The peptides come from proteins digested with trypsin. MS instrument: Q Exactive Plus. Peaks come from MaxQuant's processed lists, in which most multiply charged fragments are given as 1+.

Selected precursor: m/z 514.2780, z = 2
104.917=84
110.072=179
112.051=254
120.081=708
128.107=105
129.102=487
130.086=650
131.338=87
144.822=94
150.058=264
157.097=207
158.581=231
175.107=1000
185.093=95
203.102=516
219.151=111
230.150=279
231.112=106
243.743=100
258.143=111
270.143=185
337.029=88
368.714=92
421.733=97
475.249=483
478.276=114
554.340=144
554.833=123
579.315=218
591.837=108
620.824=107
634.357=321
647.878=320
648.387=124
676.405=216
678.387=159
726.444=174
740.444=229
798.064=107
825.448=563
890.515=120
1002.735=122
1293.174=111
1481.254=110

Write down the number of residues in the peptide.
9 residues long.

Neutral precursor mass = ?
1026.541 Da, calculated as (m/z − 1.00728) × 2.

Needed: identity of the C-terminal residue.
Methionine, M.

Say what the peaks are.
ion	m/z
Imm-F	120.081
y1	150.058
a2	175.107
b2-H2O	185.093
b2	203.102
y4	478.276
y5	579.315
b6	678.387
y7	825.448

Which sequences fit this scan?
TTFVTKTVM [99%]